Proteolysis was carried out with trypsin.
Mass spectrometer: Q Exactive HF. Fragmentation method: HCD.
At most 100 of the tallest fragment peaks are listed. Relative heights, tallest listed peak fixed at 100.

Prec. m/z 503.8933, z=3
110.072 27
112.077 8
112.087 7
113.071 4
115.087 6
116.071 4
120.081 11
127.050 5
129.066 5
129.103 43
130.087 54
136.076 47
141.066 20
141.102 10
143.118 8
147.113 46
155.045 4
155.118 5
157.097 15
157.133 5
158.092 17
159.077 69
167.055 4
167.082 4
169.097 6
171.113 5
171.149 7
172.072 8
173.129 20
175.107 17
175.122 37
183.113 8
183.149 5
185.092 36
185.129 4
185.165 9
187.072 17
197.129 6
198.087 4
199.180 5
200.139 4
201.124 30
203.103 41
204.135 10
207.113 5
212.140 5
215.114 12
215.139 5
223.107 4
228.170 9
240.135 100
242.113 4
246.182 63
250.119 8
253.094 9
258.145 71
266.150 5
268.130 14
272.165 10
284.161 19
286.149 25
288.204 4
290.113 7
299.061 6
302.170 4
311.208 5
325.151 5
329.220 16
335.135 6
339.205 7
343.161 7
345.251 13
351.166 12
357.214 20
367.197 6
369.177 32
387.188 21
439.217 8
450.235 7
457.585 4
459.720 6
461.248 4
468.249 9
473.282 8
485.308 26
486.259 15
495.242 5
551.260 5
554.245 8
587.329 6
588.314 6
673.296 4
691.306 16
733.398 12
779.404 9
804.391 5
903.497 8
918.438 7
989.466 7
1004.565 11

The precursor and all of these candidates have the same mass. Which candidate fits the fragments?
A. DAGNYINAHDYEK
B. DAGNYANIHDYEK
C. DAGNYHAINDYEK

Chosen: B (DAGNYANIHDYEK). b and y ions with a match: 7 for A, 10 for B and 6 for C.

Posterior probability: 0.99
Annotated peaks: 147.11 = y1 +K, 439.22 = y3 +YE, 554.25 = y4 +D, 691.31 = y5 +H, 804.39 = y6 +I, 918.44 = y7 +N, 459.72 = y7^2, 989.47 = y8 +A, 495.24 = y8^2, 187.07 = b2 +DA, 129.10 = y1-H2O, 130.09 = y1-NH3, 258.15 = y2-H2O, 673.30 = y5-H2O, 159.08 = a2, 335.14 = internal-GNY, 110.07 = imm. H, 136.08 = imm. Y